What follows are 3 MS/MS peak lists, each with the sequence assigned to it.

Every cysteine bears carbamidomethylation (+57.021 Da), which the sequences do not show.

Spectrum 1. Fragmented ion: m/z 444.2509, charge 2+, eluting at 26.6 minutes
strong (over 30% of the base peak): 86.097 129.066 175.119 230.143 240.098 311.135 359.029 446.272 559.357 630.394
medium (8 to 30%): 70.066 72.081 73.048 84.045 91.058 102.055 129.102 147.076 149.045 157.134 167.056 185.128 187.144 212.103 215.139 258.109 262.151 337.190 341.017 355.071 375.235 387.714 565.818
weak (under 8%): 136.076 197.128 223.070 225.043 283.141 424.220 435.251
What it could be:
1. EQALALSR 0.99
Calculated mass: 886.4872 Da; Precursor error: +0.0 ppm; Source protein: Metallo-phosphos-hydrolase (FRAAL2313, Q0RNC7); Residues: 142-149; Precursor neutral mass: 886.487 Da
Peak labels: y1 +R = 175.119 | y2 +S = 262.151 | y3 +L = 375.235 | y4 +A = 446.272 | y5 +L = 559.357 | y6 +A = 630.394 | b2 +EQ = 258.109 | b2-18 = 240.098 | b3-18 = 311.135 | b4-18 = 424.220 | a1 = 102.055 | internal AL-28 = 157.134 | internal AL = 185.128 | Imm-E-18 = 84.045 | Imm-L/I = 86.097

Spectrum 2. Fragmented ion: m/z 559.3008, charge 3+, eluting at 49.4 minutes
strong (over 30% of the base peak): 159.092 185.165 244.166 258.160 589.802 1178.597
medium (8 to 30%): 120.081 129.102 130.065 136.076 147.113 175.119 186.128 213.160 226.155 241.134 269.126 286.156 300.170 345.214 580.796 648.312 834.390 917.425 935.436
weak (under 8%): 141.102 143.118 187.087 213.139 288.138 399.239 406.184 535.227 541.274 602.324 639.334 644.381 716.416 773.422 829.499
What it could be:
1. VIWVPGNHELWTPK 0.99
Calculated mass: 1674.8882 Da; Precursor error: -4.6 ppm; Source protein: Metallo-phosphos-hydrolase (FRAAL2313, Q0RNC7); Residues: 66-79; Precursor neutral mass: 1674.881 Da
Peak labels: y1 +K = 147.113 | y2 +P = 244.166 | y3 +T = 345.214 | y5 +LW = 644.381 | y6 +E = 773.422 | y9^2 +GNH = 541.274 | y10 +P = 1178.597 | y10^2 = 589.802 | y11^2 +V = 639.334 | b2 +VI = 213.160 | b3 +W = 399.239 | y1-18 = 129.102 | y2-18 = 226.155 | y10-18^2 = 580.796 | a2 = 185.165 | internal WV-28 = 258.160 | internal PGN = 269.126 | internal WV = 286.156 | internal IW = 300.170 | internal PGNH = 406.184 | internal PGNHE = 535.227 | internal PGNHEL = 648.312 | Imm-W = 159.092

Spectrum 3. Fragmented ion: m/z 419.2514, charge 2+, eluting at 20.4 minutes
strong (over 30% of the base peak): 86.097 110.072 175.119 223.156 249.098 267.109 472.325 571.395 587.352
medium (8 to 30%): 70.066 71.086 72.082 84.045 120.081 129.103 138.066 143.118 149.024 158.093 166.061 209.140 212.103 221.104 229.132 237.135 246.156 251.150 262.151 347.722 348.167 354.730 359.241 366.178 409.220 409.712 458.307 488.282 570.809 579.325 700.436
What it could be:
1. EHVLLAR 0.90
Calculated mass: 836.4868 Da; Precursor error: +1.7 ppm; Precursor neutral mass: 836.488 Da
Peak labels: y1 +R = 175.119 | y2 +A = 246.156 | y3 +L = 359.241 | y4 +L = 472.325 | y5 +V = 571.395 | y6^2 +H = 354.730 | b2 +EH = 267.109 | b3 +V = 366.178 | y1-17 = 158.093 | y2-17 = 229.132 | b2-18 = 249.098 | b3-18 = 348.167 | internal HV-28 = 209.140 | internal HV = 237.135 | Imm-V = 72.082 | Imm-E-18 = 84.045 | Imm-L/I = 86.097 | Imm-H = 110.072

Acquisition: Organism(s): Frankia alni ACN14a. Proteomic profiling of the nitrogen-fixing actinobacterium Frankia alni ACN14a to define proteins involved in its molecular dialogue with its actinorhizal plant host. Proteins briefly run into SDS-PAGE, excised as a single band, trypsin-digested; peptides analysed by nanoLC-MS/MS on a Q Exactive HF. Digestion enzyme: trypsin.